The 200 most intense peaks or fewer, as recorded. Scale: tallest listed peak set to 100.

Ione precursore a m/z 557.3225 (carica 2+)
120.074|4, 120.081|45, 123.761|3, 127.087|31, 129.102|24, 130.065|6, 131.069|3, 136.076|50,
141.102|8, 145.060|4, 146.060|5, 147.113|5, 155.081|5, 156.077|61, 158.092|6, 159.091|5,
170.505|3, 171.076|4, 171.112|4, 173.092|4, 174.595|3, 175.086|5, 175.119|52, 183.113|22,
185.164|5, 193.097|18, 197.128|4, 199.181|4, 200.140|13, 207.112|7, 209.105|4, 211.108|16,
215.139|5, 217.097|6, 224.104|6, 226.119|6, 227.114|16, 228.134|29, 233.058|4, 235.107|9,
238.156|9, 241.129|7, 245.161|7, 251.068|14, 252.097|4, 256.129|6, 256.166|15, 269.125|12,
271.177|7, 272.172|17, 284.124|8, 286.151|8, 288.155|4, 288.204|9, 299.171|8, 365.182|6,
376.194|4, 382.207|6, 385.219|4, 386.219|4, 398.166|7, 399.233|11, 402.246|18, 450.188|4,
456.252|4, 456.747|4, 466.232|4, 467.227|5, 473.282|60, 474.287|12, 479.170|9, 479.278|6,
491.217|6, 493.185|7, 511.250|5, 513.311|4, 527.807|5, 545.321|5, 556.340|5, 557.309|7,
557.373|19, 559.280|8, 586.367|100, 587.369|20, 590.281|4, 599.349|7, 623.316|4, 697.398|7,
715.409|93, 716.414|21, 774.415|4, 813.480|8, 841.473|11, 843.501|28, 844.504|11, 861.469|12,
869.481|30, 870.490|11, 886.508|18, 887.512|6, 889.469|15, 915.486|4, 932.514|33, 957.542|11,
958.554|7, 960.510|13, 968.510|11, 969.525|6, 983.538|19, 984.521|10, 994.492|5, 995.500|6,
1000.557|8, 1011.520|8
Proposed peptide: INK[+43.0058]ELANIR
Posterior probability: 90%
Intensity explained: 40% | Cleavages seen: 8 of 8 | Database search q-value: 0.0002 | Protein match: AP-2 complex subunit alpha (PTSG_08542, F2UJZ7) | Position in protein: 29-37 | Species: Salpingoeca rosetta
Ions assigned:
158.092 → y1-NH3
175.119 → y1
200.140 → a2
211.108 → b2-NH3
228.134 → b2
256.129 → b4-NH3^2
271.177 → y2-NH3
288.204 → y2
299.171 → int. LAN
382.207 → b3-NH3
385.219 → y3-NH3
399.233 → b3
402.246 → y3
456.252 → y4-NH3
473.282 → y4
474.287 → y4 M+1
511.250 → b4-NH3
586.367 → y5
587.369 → y5 M+1
697.398 → y6-H2O
715.409 → y6
716.414 → y6 M+1
869.481 → y7-NH3
870.490 → y7-NH3 M+1
886.508 → y7
887.512 → y7 M+1
1000.557 → y8

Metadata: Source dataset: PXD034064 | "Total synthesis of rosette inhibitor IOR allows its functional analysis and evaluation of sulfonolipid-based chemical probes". Peptides were produced with trypsin as the protease.